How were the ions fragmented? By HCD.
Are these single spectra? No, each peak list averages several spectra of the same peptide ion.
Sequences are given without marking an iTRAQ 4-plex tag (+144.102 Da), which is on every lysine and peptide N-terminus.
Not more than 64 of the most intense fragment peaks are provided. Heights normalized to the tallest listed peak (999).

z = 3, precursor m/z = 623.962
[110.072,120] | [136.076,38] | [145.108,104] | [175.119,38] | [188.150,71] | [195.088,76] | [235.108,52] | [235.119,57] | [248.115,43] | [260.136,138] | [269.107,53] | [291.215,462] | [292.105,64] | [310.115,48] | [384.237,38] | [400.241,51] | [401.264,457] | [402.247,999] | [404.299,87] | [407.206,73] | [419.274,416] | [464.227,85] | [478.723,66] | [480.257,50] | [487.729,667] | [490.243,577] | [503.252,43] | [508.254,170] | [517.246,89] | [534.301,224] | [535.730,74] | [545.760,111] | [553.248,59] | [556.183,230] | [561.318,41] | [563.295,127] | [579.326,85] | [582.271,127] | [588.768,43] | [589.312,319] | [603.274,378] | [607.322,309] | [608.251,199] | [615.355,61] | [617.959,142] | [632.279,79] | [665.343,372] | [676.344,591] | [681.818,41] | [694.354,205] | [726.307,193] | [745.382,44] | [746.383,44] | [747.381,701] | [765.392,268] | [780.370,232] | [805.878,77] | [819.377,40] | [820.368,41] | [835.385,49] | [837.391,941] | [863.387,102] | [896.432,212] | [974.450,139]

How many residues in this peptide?
It contains 14 residues.

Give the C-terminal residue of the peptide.
Lysine, symbol K.

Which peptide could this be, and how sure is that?
DFTVSAMHGDMDQK (confidence 0.99)

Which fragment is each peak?
- H immonium, 110.07
- cleaved tag, 145.11
- internal HG, 195.09
- b1, 260.14
- internal MH, 269.11
- y1, 291.22
- internal HGD, 310.12
- y2-H2O, 401.26
- y2-NH3, 402.25
- b2, 407.21
- y2, 419.27
- y7-H2O²⁺, 478.72
- a3, 480.26
- y7²⁺, 487.73
- b3-H2O, 490.24
- b3, 508.25
- b8²⁺, 517.25
- y3, 534.30
- b9²⁺, 545.76
- y8²⁺, 553.25
- a4, 579.33
- y9²⁺, 588.77
- b4-H2O, 589.31
- b10²⁺, 603.27
- b4, 607.32
- prec-H2O³⁺, 617.96
- y10²⁺, 632.28
- y4, 665.34
- b5-H2O, 676.34
- y11²⁺, 681.82
- b5, 694.35
- b12²⁺, 726.31
- b6-H2O, 747.38
- b6, 765.39
- y5, 780.37
- y13²⁺, 805.88
- y6-H2O, 819.38
- y6-NH3, 820.37
- y6, 837.39
- b7, 896.43
- y7, 974.45

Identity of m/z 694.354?
The identity of the m/z 694.354 peak is b5: the first 5 residues (DFTVS), charge 1+.